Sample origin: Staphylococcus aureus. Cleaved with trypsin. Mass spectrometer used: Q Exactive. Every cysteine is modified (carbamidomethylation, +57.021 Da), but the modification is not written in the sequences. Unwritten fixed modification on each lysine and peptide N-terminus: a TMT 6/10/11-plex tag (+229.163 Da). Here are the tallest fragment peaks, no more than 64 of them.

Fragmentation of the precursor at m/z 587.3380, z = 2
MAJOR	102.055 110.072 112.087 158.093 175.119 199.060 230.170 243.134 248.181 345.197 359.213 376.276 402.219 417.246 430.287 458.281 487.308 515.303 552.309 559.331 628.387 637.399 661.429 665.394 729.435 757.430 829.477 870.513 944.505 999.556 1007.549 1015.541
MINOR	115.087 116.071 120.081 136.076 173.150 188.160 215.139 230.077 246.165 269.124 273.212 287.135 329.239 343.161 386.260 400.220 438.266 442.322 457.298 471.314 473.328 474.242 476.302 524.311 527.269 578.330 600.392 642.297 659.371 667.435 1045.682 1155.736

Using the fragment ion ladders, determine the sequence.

For the precursor at m/z 587.3380 in charge state 2+, the neutral mass is 1172.661 Da.

The y series goes from the C-terminus, and its starting value is water plus a proton (19.018):
y1 175.119: +156.101 = R
y3 417.246: +242.127 = maybe E + L/I; order not shown
y5 659.371: +242.125 = maybe E + L/I; order not shown
y7 829.477: +170.106 = maybe A + V, or G + L/I; order not shown
MH+ minus the last y ion: 344.19 = D with the terminal +229.16

The b-ion series, read from the N-terminus, with a start of 1.007 (one proton):
b1 345.197: +344.190 = D with the terminal +229.16
b2 402.219: +57.022 = G
b3 515.303: +113.084 = L/I
b4 628.387: +113.084 = L/I
b5 757.430: +129.043 = E
b6 870.513: +113.083 = L/I
b7 999.556: +129.043 = E
Spacing between the final b ion and MH+ minus water: 156.10 = R

The spectrum is assigned to DGIIELER, calculated mass 1172.660 Da. Note that the steps do not separate L from I.

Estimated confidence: high, 99%
Explained peaks:
mz,ion
102.055,immonium E
112.087,immonium R-NH3
158.093,y1-NH3
175.119,y1
230.170,tag ion
287.135,y2-NH3
345.197,b1
400.220,y3-NH3
402.219,b2
417.246,y3
487.308,a3
515.303,b3
578.330,precursor-H2O(2+)
600.392,a4
628.387,b4
659.371,y5
729.435,a5
757.430,b5
829.477,y7
870.513,b6
999.556,b7